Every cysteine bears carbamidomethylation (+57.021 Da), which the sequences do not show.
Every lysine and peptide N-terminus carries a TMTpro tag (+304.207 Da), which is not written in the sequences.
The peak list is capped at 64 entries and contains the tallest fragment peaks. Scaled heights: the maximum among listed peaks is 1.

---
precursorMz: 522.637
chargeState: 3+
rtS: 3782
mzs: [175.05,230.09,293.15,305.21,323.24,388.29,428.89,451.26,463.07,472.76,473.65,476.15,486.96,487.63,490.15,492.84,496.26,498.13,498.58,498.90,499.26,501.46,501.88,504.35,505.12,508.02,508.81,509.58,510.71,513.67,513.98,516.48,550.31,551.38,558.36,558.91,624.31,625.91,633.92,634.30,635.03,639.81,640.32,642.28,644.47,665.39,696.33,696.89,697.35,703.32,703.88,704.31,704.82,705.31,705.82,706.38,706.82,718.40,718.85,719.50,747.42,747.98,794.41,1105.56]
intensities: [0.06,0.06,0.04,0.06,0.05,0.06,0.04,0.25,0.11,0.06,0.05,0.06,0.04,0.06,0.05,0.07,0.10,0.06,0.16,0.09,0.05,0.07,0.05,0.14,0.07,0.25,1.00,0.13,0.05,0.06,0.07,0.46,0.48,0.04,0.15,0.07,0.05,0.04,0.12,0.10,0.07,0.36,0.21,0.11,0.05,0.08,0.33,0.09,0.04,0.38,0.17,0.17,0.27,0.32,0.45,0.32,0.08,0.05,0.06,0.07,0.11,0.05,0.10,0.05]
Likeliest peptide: RPTLEDVYLR
Chance of being right: 0.99
Modified residues: only the fixed ones | Molecular formula: C64[13C]7H117N17[15N]2O20 | Calculated monoisotopic mass: 1564.8898 Da | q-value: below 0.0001 | Species: Streptomyces formicae | Order taken from the database: P2-L4
Fragment matches: 175.05 y1, 451.26 y3, 496.26 y8-NH3++ or y8-H2O++, 508.81 b6++, 550.31 y4, 551.38 y4 iso1, 558.36 b2 or b7++, 639.81 b8++, 642.28 b3-NH3, 665.39 y5, 696.33 b9++, 794.41 y6, 1105.56 y9

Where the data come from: The material is from Streptomyces formicae. Experimental condition: material: whole-cell biomass; medium: SFM agar; time: 5 days growth. Digestion: trypsin. Mass spectrometer Orbitrap Eclipse, fragmentation CID. MS2 resolution: low (0.5 m/z tolerance).